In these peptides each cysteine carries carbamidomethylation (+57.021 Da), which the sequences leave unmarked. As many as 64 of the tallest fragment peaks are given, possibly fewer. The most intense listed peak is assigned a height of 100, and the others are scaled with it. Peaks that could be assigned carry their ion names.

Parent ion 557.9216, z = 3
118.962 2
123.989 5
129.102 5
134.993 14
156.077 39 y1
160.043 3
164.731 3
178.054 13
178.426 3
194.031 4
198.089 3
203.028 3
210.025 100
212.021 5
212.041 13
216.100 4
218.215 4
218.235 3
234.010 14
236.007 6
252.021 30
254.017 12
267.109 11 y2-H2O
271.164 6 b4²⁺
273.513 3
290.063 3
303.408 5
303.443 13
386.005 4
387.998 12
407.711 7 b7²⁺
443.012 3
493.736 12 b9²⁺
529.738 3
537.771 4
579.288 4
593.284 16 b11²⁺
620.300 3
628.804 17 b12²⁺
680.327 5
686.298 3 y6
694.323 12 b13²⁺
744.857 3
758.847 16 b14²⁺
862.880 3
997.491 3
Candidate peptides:
1. RRLDTGDGDAQAMEH 99%
Modifications: none
Calculated mass: 1670.7431 Da
Mass error: -0.1 ppm
Cleavages seen: 7 of 14
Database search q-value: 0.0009
Species: Drosophila virilis
Residues the ladder does not order: R1-D4, T5-D7, G8-D9, A10-Q11

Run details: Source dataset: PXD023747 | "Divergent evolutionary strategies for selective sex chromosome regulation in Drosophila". Sample origin: Drosophila virilis. Conditions of this sample: treatment: FLAG-only control pull-down; extract: anti-FLAG affinity purification, on-bead tryptic digest. Digestion of the proteins employed trypsin. Instrument: Q Exactive HF (fragmentation by HCD).